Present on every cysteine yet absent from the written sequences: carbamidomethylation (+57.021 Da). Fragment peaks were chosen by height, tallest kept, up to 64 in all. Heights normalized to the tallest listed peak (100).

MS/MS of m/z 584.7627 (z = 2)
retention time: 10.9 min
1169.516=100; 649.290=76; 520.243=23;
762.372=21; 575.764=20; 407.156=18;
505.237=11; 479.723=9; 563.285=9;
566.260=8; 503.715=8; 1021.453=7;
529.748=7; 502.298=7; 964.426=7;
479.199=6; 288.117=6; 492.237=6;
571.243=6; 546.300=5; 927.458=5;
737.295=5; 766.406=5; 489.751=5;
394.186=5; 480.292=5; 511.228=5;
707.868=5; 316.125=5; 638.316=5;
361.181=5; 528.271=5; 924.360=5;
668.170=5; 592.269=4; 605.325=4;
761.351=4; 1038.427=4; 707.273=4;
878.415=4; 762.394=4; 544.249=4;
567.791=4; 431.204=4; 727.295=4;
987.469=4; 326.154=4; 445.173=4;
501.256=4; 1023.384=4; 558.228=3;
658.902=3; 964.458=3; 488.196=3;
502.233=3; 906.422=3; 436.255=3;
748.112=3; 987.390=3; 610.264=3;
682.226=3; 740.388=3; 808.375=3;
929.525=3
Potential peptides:
1) FGSDIGSGSEGR 99%
Modified residues: none
Molecular formula: C47H73N15O20
Monoisotopic mass: 1167.5156 Da
Matched intensity: 37%
Bonds covered: 7 of 11
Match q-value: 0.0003
Neutral mass: 1167.511 Da
Order not fixed by the main ion series: S3-D4, G8-S9, E10-R12
Peak annotations:
1169.516=100 ?; 649.290=76 y7; 520.243=23 b5;
762.372=21 y8; 575.764=20 precursor-H2O++; 407.156=18 b4;
505.237=11 y5; 479.723=9 ?; 563.285=9 ?;
566.260=8 ?; 503.715=8 ?; 1021.453=7 y11;
529.748=7 ?; 502.298=7 ?; 964.426=7 y10;
479.199=6 ?; 288.117=6 ?; 492.237=6 ?;
571.243=6 ?; 546.300=5 ?; 927.458=5 ?;
737.295=5 ?; 766.406=5 ?; 489.751=5 ?;
394.186=5 ?; 480.292=5 ?; 511.228=5 y11++;
707.868=5 ?; 316.125=5 ?; 638.316=5 ?;
361.181=5 y3; 528.271=5 ?; 924.360=5 ?;
668.170=5 ?; 592.269=4 y6; 605.325=4 ?;
761.351=4 ?; 1038.427=4 ?; 707.273=4 ?;
878.415=4 ?; 762.394=4 ?; 544.249=4 ?;
567.791=4 ?; 431.204=4 ?; 727.295=4 ?;
987.469=4 ?; 326.154=4 ?; 445.173=4 ?;
501.256=4 ?; 1023.384=4 ?; 558.228=3 ?;
658.902=3 ?; 964.458=3 ?; 488.196=3 ?;
502.233=3 b5-H2O; 906.422=3 ?; 436.255=3 ?;
748.112=3 ?; 987.390=3 ?; 610.264=3 ?;
682.226=3 ?; 740.388=3 ?; 808.375=3 ?;
929.525=3 ?

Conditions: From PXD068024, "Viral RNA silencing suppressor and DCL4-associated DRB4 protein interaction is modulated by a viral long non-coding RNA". Taxonomy: Nicotiana benthamiana. Recorded for this sample: material: leaf; treatment: TurboID-EYFP-p14 (bait); extract: streptavidin enrichment of biotinylated proteins; dose: 200 µM biotin; time: 40 h post-infiltration plus 6 h biotin; method: timsTOF Pro 2, DDA. Digestion enzyme: trypsin.